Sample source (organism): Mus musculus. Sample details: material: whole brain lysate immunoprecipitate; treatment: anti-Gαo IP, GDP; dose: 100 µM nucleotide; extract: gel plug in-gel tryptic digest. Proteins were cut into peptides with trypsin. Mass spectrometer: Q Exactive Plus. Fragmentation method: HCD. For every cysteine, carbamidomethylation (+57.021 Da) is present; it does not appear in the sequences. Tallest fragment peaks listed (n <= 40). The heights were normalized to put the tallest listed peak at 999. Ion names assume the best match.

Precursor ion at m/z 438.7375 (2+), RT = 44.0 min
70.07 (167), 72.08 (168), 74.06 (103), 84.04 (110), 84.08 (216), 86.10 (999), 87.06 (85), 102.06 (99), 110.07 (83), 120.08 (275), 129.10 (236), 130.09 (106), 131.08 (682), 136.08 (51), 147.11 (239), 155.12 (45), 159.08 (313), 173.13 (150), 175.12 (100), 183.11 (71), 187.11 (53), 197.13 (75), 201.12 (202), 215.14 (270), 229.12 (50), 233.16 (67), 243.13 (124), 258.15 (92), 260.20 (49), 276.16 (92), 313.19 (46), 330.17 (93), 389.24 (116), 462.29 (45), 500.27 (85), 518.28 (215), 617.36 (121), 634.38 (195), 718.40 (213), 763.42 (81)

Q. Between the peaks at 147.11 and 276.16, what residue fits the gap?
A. The residue matching the gap of 129.05 is glutamate (E), residue mass 129.04.

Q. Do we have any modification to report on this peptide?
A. The answer is no.

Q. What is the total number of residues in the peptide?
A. The peptide has 8 residues.

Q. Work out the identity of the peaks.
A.
72.08 → Imm-V
74.06 → Imm-T
84.04 → Imm-E-H2O
84.08 → Imm-K-NH3
86.10 → Imm-L/I
102.06 → Imm-E
129.10 → y1-H2O
130.09 → y1-NH3
131.08 → a2
147.11 → y1
159.08 → b2
173.13 → int(TV-CO)
183.11 → int(TV-H2O)
201.12 → int(TV)
215.14 → int(EL-CO)
229.12 → int(VE)
243.13 → int(EL)
258.15 → y2-H2O
276.16 → y2
330.17 → int(TVE)
389.24 → y3
500.27 → y4-H2O
518.28 → y4
718.40 → y6

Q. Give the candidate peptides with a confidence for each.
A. SATVELEK (99%)

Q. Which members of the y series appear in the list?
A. y1, y2, y3, y4 and y6.